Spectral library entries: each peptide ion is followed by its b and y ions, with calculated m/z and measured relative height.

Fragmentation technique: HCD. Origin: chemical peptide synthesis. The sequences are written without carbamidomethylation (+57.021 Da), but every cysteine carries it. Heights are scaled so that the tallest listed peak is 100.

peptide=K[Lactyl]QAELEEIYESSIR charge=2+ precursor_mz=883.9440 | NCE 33
1566.765 (rel. int. 9) y_13;
1438.706 (rel. int. 100) y_12;
1367.669 (rel. int. 36) y_11;
1238.626 (rel. int. 39) y_10;
1125.542 (rel. int. 47) y_9;
996.500 (rel. int. 33) y_8;
867.457 (rel. int. 22) y_7;
754.373 (rel. int. 31) y_6;
591.310 (rel. int. 12) y_5;
529.262 (rel. int. 14) b_4;
462.267 (rel. int. 17) y_4;
400.219 (rel. int. 26) b_3;
375.235 (rel. int. 5) y_3;
329.182 (rel. int. 48) b_2;
288.203 (rel. int. 6) y_2;
175.119 (rel. int. 19) y_1

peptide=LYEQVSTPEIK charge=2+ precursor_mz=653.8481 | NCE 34
1193.605 (rel. int. 11) y_10;
1030.542 (rel. int. 85) y_9;
901.499 (rel. int. 16) y_8;
773.440 (rel. int. 34) y_7;
674.372 (rel. int. 69) y_6;
587.340 (rel. int. 15) y_5;
486.292 (rel. int. 100) y_4;
277.155 (rel. int. 47) b_2;
260.197 (rel. int. 55) y_2;
147.113 (rel. int. 96) y_1

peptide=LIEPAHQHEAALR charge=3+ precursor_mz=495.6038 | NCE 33
961.496 (rel. int. 17) y_8;
824.437 (rel. int. 41) y_7;
696.379 (rel. int. 69) y_6;
565.297 (rel. int. 91) y_10^2;
559.320 (rel. int. 27) y_5;
516.770 (rel. int. 16) y_9^2;
481.252 (rel. int. 45) y_8^2;
430.277 (rel. int. 25) y_4;
227.175 (rel. int. 43) b_2;
175.119 (rel. int. 100) y_1

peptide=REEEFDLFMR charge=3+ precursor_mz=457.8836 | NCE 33
828.407 (rel. int. 5) y_6;
806.332 (rel. int. 88) b_6;
691.305 (rel. int. 15) b_5;
681.339 (rel. int. 35) y_5;
566.312 (rel. int. 55) y_4;
544.236 (rel. int. 91) b_4;
453.228 (rel. int. 100) y_3;
415.194 (rel. int. 36) b_3;
306.159 (rel. int. 48) y_2;
286.151 (rel. int. 17) b_2;
175.119 (rel. int. 64) y_1

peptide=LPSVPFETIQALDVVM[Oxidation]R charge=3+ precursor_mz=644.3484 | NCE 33
1183.636 (rel. int. 12) b_11;
1112.599 (rel. int. 15) b_10;
1060.582 (rel. int. 7) y_9;
984.540 (rel. int. 29) b_9;
947.498 (rel. int. 40) y_8;
871.456 (rel. int. 48) b_8;
819.439 (rel. int. 77) y_7;
770.408 (rel. int. 30) b_7;
748.402 (rel. int. 50) y_6;
641.366 (rel. int. 8) b_6;
635.318 (rel. int. 100) y_5;
520.291 (rel. int. 51) y_4;
421.223 (rel. int. 36) y_3;
397.245 (rel. int. 24) b_4;
322.154 (rel. int. 11) y_2;
298.176 (rel. int. 20) b_3;
211.144 (rel. int. 18) b_2;
175.119 (rel. int. 77) y_1

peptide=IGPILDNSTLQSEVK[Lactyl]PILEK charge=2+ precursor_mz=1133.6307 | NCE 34
1772.928 (rel. int. 9) y_15;
1543.858 (rel. int. 5) y_13;
1355.778 (rel. int. 5) y_11;
1242.694 (rel. int. 6) y_10;
1114.635 (rel. int. 16) y_9;
911.483 (rel. int. 5) b_9;
898.561 (rel. int. 9) y_7;
799.492 (rel. int. 35) y_6;
599.376 (rel. int. 100) y_5;
502.324 (rel. int. 6) y_4;
494.334 (rel. int. 6) b_5;
389.239 (rel. int. 26) y_3;
381.250 (rel. int. 25) b_4;
276.155 (rel. int. 9) y_2;
268.166 (rel. int. 33) b_3;
147.113 (rel. int. 11) y_1

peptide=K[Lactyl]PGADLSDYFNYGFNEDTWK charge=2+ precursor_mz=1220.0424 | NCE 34
1785.739 (rel. int. 26) y_14;
1420.617 (rel. int. 66) y_11;
1273.548 (rel. int. 47) y_10;
1159.505 (rel. int. 53) y_9;
996.442 (rel. int. 100) y_8;
792.352 (rel. int. 65) y_6;
792.344 (rel. int. 65) y_12^2;
678.309 (rel. int. 47) y_5;
549.267 (rel. int. 32) y_4;
541.262 (rel. int. 65) b_5;
434.240 (rel. int. 34) y_3;
426.235 (rel. int. 70) b_4;
355.198 (rel. int. 92) b_3;
333.192 (rel. int. 73) y_2;
298.176 (rel. int. 72) b_2;
147.113 (rel. int. 48) y_1

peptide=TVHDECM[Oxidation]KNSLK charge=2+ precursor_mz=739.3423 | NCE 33
582.252 (rel. int. 60) b_5;
453.209 (rel. int. 38) b_4;
338.182 (rel. int. 15) b_3;
260.197 (rel. int. 17) y_2;
201.123 (rel. int. 100) b_2;
147.113 (rel. int. 100) y_1

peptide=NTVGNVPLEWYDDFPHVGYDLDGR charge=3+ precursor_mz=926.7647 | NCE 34
1854.808 (rel. int. 14) y_15;
1668.729 (rel. int. 25) y_14;
1505.666 (rel. int. 27) y_13;
1390.639 (rel. int. 22) y_12;
1275.612 (rel. int. 46) y_11;
1232.564 (rel. int. 9) y_21^2;
1147.032 (rel. int. 7) y_19^2;
1128.543 (rel. int. 100) y_10;
1097.497 (rel. int. 51) y_18^2;
1031.490 (rel. int. 21) y_9;
927.908 (rel. int. 12) y_15^2;
894.432 (rel. int. 30) y_8;
795.436 (rel. int. 5) b_8;
795.363 (rel. int. 78) y_7;
738.342 (rel. int. 9) y_6;
695.823 (rel. int. 9) y_12^2;
585.299 (rel. int. 18) b_6;
575.278 (rel. int. 9) y_5;
516.249 (rel. int. 6) y_9^2;
486.231 (rel. int. 10) b_5;
460.251 (rel. int. 24) y_4;
372.188 (rel. int. 9) b_4;
315.166 (rel. int. 22) b_3;
232.140 (rel. int. 56) y_2;
216.098 (rel. int. 47) b_2;
175.119 (rel. int. 29) y_1

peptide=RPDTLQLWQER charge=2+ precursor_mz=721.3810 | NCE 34
1285.654 (rel. int. 37) y_10;
1267.643 (rel. int. 22) b_10;
1188.601 (rel. int. 22) y_9;
1138.600 (rel. int. 9) b_9;
1073.574 (rel. int. 74) y_8;
1010.542 (rel. int. 18) b_8;
972.526 (rel. int. 9) y_7;
859.442 (rel. int. 8) y_6;
824.462 (rel. int. 29) b_7;
731.383 (rel. int. 8) y_5;
711.378 (rel. int. 16) b_6;
643.330 (rel. int. 9) y_10^2;
618.299 (rel. int. 6) y_4;
583.320 (rel. int. 5) b_5;
470.236 (rel. int. 6) b_4;
432.220 (rel. int. 7) y_3;
369.188 (rel. int. 66) b_3;
356.193 (rel. int. 8) b_6^2;
304.162 (rel. int. 8) y_2;
254.161 (rel. int. 27) b_2;
175.119 (rel. int. 100) y_1

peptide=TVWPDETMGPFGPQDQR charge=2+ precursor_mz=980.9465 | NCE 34
1574.690 (rel. int. 55) y_14;
1362.611 (rel. int. 17) y_12;
1233.568 (rel. int. 33) y_11;
1132.520 (rel. int. 43) y_10;
1001.480 (rel. int. 89) y_9;
944.458 (rel. int. 47) y_8;
847.406 (rel. int. 7) y_7;
700.337 (rel. int. 32) y_6;
643.316 (rel. int. 14) y_5;
303.178 (rel. int. 100) y_2;
201.123 (rel. int. 25) b_2;
175.119 (rel. int. 68) y_1

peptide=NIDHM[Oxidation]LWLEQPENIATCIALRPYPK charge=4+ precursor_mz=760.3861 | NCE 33
1289.703 (rel. int. 46) y_11;
1168.546 (rel. int. 44) b_9;
1039.503 (rel. int. 70) b_8;
926.419 (rel. int. 84) b_7;
740.340 (rel. int. 37) b_6;
660.383 (rel. int. 42) y_5;
627.255 (rel. int. 70) b_5;
463.713 (rel. int. 28) b_7^2;
244.166 (rel. int. 100) y_2;
228.134 (rel. int. 94) b_2;
147.113 (rel. int. 98) y_1